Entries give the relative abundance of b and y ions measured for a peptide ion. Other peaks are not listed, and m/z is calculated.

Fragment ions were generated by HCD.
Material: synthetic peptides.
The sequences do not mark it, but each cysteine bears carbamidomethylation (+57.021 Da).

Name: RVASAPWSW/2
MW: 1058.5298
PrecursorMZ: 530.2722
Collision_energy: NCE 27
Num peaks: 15
205.097 787 y_1
256.177 8 b_2
291.672 99 b_6^2
292.129 953 y_2
327.214 25 b_3
384.711 67 b_7^2
414.246 45 b_4
428.227 72 b_8^2
478.208 20 y_3
485.283 734 b_5
575.261 175 y_4
582.336 84 b_6
646.298 14 y_5
768.415 999 b_7
855.447 878 b_8

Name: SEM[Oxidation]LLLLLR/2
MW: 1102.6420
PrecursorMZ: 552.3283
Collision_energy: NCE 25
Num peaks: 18
175.119 173 y_1
217.082 413 b_2
288.203 294 y_2
314.231 3 y_5^2
364.117 461 b_3
401.287 520 y_3
444.291 728 y_7^2
477.201 337 b_4
508.812 69 y_8^2
514.371 999 y_4
590.285 255 b_5
627.455 790 y_5
703.370 134 b_6
740.539 631 y_6
816.454 69 b_7
887.575 526 y_7
929.538 21 b_8
1016.617 2 y_8

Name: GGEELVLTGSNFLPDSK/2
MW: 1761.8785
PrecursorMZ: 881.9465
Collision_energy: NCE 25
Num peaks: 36
115.050 9 b_2
147.113 15 y_1
234.145 103 y_2
244.093 50 b_3
349.172 26 y_3
373.135 91 b_4
446.225 999 y_4
454.230 1 y_8^2
486.219 210 b_5
533.264 2 y_10^2
559.309 98 y_5
585.288 270 b_6
589.806 5 y_11^2
639.340 2 y_12^2
695.882 3 y_13^2
698.372 134 b_7
706.377 37 y_6
760.404 3 y_14^2
799.420 107 b_8
820.420 40 y_7
824.925 1 y_15^2
856.441 18 b_9
907.452 75 y_8
943.473 13 b_10
964.473 332 y_9
1057.516 9 b_11
1065.521 328 y_10
1178.605 366 y_11
1204.584 60 b_12
1277.674 148 y_12
1317.668 109 b_13
1390.758 27 y_13
1414.721 2 b_14
1519.800 2 y_14
1529.748 4 b_15
1616.780 2 b_16

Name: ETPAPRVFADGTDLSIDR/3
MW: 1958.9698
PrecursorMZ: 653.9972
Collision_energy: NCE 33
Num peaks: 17
175.119 499 y_1
231.098 88 b_2
290.146 56 y_2
403.230 104 y_3
485.261 52 b_9^2
490.262 386 y_4
603.346 364 y_5
605.291 62 y_11^2
679.323 65 b_13^2
718.373 189 y_6
781.402 578 y_14^2
816.921 191 y_15^2
819.421 87 y_7
865.447 999 y_16^2
876.442 319 y_8
991.469 101 y_9
1062.506 114 y_10

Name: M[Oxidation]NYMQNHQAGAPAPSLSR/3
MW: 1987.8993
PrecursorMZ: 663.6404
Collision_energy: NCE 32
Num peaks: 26
175.119 123 y_1
262.086 284 b_2
262.151 32 y_2
280.164 239 y_5^2
364.208 217 y_7^2
375.235 32 y_3
425.149 246 b_3
462.267 48 y_4
532.208 50 b_8^2
559.320 615 y_5
567.726 30 b_9^2
596.237 42 b_10^2
596.315 74 y_12^2
630.357 137 y_6
653.337 57 y_13^2
717.366 39 y_14^2
727.410 999 y_7
782.886 234 y_15^2
798.447 89 y_8
855.468 359 y_9
864.418 148 y_16^2
921.439 76 y_17^2
926.505 339 y_10
1054.564 103 y_11
1191.623 28 y_12
1262.504 53 b_11

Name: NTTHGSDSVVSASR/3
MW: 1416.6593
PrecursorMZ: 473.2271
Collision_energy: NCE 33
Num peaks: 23
175.119 100 y_1
210.614 17 y_4^2
216.098 17 b_2
260.148 49 y_5^2
262.151 70 y_2
333.188 185 y_3
357.146 5 b_7^2
400.662 24 b_8^2
420.220 999 y_4
454.204 46 b_4
511.226 25 b_5
519.289 760 y_5
551.268 21 y_11^2
598.258 24 b_6
601.792 5 y_12^2
618.357 34 y_6
705.389 12 y_7
713.285 89 b_7
800.317 254 b_8
899.385 101 b_9
907.448 4 y_9
964.469 18 y_10
998.454 8 b_10

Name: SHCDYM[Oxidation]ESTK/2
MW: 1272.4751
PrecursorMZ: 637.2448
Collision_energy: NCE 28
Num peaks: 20
147.113 67 y_1
225.098 999 b_2
248.160 62 y_2
335.193 100 y_3
385.129 129 b_3
405.631 14 b_6^2
464.235 47 y_4
470.152 13 b_7^2
500.156 82 b_4
513.668 7 b_8^2
525.199 12 y_8^2
593.729 328 y_9^2
663.219 49 b_5
774.334 96 y_6
810.255 36 b_6
889.361 156 y_7
939.297 60 b_7
1026.329 26 b_8
1049.391 707 y_8
1127.377 16 b_9

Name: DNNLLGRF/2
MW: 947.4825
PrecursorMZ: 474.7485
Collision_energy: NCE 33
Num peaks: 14
166.086 266 y_1
230.077 413 b_2
246.650 3 y_4^2
322.187 50 y_2
344.120 355 b_3
379.209 920 y_3
392.209 6 b_7^2
417.235 17 y_7^2
457.204 75 b_4
492.293 999 y_4
570.288 4 b_5
605.377 272 y_5
719.420 306 y_6
833.463 27 y_7

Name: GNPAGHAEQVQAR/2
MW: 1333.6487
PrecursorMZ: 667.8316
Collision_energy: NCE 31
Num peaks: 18
172.072 51 b_2
175.119 62 y_1
269.124 88 b_3
340.162 61 b_4
469.744 133 y_8^2
498.254 82 y_9^2
533.773 42 y_10^2
534.242 50 b_6
582.299 999 y_11^2
601.342 49 y_5
605.279 45 b_7
639.321 53 y_12^2
730.384 138 y_6
801.421 185 y_7
938.480 135 y_8
995.502 310 y_9
1066.539 90 y_10
1163.592 75 y_11

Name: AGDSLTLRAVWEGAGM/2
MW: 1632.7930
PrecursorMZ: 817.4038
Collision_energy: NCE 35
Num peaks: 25
129.066 244 b_2
150.058 590 y_1
207.080 999 y_2
244.093 198 b_3
278.117 96 y_3
331.125 130 b_4
335.138 83 y_4
464.181 50 y_5
545.257 49 b_6
585.817 36 b_11^2
650.260 31 y_6
678.849 105 b_13^2
814.442 331 b_8
885.479 365 b_9
976.467 136 y_9
984.547 729 b_10
1089.551 119 y_10
1170.627 255 b_11
1190.599 284 y_11
1299.669 239 b_12
1303.683 49 y_12
1356.691 169 b_13
1390.715 37 y_13
1427.728 37 b_14
1484.749 59 b_15

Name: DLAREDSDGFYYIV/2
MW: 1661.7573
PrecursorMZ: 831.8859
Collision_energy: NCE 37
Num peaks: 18
118.086 21 y_1
229.118 69 b_2
231.170 243 y_2
300.155 20 b_3
451.696 16 b_8^2
456.257 73 b_4
480.207 36 b_9^2
557.297 27 y_4
585.299 51 b_5
700.326 229 b_6
787.358 80 b_7
902.385 493 b_8
959.406 560 b_9
963.446 23 y_8
1078.473 497 y_9
1106.475 999 b_10
1269.538 583 b_11
1432.602 179 b_12

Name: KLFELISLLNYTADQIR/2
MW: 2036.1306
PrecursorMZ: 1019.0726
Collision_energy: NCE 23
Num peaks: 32
175.119 195 y_1
242.186 91 b_2
288.203 81 y_2
389.255 86 b_3
416.262 310 y_3
518.297 133 b_4
531.289 109 y_4
602.326 199 y_5
631.381 414 b_5
703.373 315 y_6
718.413 26 b_12^2
744.465 825 b_6
760.428 25 y_13^2
831.497 235 b_7
866.437 310 y_7
875.475 21 b_15^2
898.483 42 y_15^2
944.582 479 b_8
980.480 870 y_8
1057.666 429 b_9
1093.564 837 y_9
1171.708 115 b_10
1206.648 318 y_10
1293.680 999 y_11
1334.772 126 b_11
1406.764 440 y_12
1435.820 70 b_12
1506.857 28 b_13
1519.848 179 y_13
1621.884 76 b_14
1795.959 66 y_15
1863.026 56 b_16